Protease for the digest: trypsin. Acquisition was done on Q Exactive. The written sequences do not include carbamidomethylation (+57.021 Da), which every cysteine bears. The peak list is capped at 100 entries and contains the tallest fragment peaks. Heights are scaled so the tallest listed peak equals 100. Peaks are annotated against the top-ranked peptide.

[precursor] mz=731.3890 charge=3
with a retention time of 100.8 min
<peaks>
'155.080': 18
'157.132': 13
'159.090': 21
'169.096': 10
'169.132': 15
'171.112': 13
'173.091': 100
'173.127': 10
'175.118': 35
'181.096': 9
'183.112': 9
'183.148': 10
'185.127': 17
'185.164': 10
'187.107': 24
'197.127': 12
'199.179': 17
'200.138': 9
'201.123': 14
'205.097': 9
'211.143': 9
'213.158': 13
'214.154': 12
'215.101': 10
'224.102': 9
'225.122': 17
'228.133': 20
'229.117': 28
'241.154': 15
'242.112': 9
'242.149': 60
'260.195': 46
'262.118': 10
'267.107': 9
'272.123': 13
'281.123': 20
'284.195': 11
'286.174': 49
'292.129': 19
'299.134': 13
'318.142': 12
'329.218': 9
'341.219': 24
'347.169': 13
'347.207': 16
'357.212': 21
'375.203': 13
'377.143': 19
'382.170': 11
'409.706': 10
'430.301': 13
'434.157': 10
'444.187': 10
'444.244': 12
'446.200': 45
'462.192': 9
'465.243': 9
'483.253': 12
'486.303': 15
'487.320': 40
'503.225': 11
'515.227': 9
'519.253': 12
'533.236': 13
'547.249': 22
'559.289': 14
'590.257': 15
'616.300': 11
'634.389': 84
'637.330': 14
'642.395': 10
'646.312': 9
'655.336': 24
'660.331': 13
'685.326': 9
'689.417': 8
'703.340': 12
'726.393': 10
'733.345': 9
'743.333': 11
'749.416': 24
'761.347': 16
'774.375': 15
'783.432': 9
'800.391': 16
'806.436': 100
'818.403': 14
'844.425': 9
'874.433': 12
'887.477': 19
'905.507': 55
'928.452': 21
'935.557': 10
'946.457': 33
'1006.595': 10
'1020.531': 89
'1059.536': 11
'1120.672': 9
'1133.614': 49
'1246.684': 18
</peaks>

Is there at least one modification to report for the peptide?
Modifications to report: none.

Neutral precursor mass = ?
The neutral mass is 2191.145 Da, from (m/z − 1.00728) × 3.

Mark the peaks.
260.20 [y2+], 430.30 [y4+], 487.32 [y5+], 634.39 [y6+], 749.42 [y7+], 806.44 [y8+], 905.51 [y9+], 1020.53 [y10+], 1133.61 [y11+], 173.09 [b2+], 286.17 [b3+], 357.21 [b4+], 444.24 [b5+], 655.34 [b8+], 818.40 [b9+], 946.46 [b10+], 1059.54 [b11+], 155.08 [b2-H2O+], 483.25 [b6-H2O+], 637.33 [b8-H2O+], 800.39 [b9-H2O+], 928.45 [b10-H2O+], 329.22 [a4+], 157.13 [AL-CO internal], 171.11 [GI internal], 185.13 [AL internal], 187.11 [DV-CO internal], 201.12 [ID-CO internal], 205.10 [FG internal], 214.15 [QI-CO internal], 215.10 [DV internal], 224.10 [SGP-H2O internal], 228.13 [GGI internal], 229.12 [ID internal], 242.11 [SGP internal], 242.15 [QI internal], 262.12 [FGG internal], 272.12 [DVG internal], 284.20 [GIL internal], 292.13 [YQ internal], 299.13 [SGPG internal], 318.14 [PGY internal], 341.22 [GGIL internal], 375.20 [FGGI internal], 377.14 [GDFG internal], 446.20 [PGYQ internal], 559.29 [PGYQI internal]

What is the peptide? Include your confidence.
TALASGPGYQIIDVGDFGGILK, 0.99